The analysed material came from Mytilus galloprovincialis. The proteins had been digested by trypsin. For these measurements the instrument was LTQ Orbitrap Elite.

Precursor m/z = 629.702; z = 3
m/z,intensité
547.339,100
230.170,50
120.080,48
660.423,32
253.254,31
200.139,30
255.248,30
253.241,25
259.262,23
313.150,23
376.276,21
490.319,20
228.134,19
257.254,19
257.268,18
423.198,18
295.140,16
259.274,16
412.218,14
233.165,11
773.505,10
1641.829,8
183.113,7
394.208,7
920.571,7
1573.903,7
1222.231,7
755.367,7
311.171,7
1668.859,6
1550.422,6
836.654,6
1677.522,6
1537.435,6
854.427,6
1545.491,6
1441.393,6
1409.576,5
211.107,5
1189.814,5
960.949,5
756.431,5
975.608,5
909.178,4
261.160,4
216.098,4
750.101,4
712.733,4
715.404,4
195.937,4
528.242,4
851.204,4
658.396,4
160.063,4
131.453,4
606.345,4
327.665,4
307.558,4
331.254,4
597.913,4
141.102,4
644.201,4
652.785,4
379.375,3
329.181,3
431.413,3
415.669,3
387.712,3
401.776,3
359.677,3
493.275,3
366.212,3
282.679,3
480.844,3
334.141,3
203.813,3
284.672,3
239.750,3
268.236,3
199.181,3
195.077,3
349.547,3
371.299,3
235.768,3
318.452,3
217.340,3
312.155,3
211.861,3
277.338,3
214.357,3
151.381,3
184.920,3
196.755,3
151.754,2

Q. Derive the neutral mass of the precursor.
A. Evaluating 3 × (m/z − 1.00728) gives 1886.084 Da.

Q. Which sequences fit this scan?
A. NLTNPNTVIFLIGNK(tmt)
Probability correct: 99%
Other possibilities: none

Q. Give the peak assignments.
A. 376.276 [y1] | 490.319 [y2] | 547.339 [y3] | 660.423 [y4] | 773.505 [y5] | 920.571 [y6] | 228.134 [b2] | 329.181 [b3] | 755.367 [b7] | 854.427 [b8] | 211.107 [b2-NH3] | 311.171 [b3-H2O] | 312.155 [b3-NH3] | 200.139 [a2] | 295.140 [int TNP-H2O] | 313.150 [int TNP] | 412.218 [int PNTV] | 120.080 [imm F] | 230.170 [whole tag]

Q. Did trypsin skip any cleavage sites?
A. The peptide contains none.

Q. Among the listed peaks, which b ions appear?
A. b2, b3, b7 and b8.

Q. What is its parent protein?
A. Ras-related protein Rab-14 (MGAL_10B031059, A0A8B6CUP7), residues 715 to 729.

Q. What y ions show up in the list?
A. y1, y2, y3, y4, y5 and y6.